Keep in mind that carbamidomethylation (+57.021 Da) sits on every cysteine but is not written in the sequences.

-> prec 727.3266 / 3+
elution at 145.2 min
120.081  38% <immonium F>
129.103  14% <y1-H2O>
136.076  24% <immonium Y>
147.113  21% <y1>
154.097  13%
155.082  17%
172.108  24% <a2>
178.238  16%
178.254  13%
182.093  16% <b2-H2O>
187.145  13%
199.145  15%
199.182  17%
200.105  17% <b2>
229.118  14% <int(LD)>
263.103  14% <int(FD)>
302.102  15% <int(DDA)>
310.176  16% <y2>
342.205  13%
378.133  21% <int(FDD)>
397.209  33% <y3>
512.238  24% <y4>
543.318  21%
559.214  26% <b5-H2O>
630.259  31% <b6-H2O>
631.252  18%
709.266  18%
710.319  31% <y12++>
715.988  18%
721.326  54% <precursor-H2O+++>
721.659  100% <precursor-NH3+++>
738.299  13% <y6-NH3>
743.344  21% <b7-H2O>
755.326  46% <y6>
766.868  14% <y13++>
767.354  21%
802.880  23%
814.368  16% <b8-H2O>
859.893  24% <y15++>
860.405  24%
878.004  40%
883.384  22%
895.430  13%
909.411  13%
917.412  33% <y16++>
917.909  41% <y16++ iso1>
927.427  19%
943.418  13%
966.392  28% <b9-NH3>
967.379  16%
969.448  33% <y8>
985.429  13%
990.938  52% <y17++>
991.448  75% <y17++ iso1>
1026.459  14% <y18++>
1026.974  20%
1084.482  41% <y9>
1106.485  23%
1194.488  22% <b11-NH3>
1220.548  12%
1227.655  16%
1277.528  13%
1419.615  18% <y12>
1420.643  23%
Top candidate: QAFDDAIAELDTLNEDSYK + a sodium ion in place of a proton (+21.982 Da) (site open)
Estimated confidence: fairly high, 90%
Runners-up: none

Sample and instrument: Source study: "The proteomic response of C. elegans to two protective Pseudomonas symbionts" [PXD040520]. The sample was sourced from Caenorhabditis elegans. The study asks how two protective Pseudomonas isolates from the natural C. elegans microbiota change the host proteome. Wild-type worms were raised on peptone-free medium plates with lawns of P. lurida MYb11, P. fluorescens MYb115 or the control E. coli OP50, and were harvested as young adults, with four biological replicates per diet. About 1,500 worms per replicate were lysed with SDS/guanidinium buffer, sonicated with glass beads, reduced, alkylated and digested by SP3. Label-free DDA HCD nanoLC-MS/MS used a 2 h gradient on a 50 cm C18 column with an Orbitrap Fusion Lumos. Experimental condition: material: whole body; genotype: wild type; treatment: Escherichia coli OP50 (control); time: 12 h post L4 (young adult); medium: peptone-free medium plates. Digestion enzyme: trypsin. How were the spectra acquired? On Orbitrap Fusion Lumos, using HCD.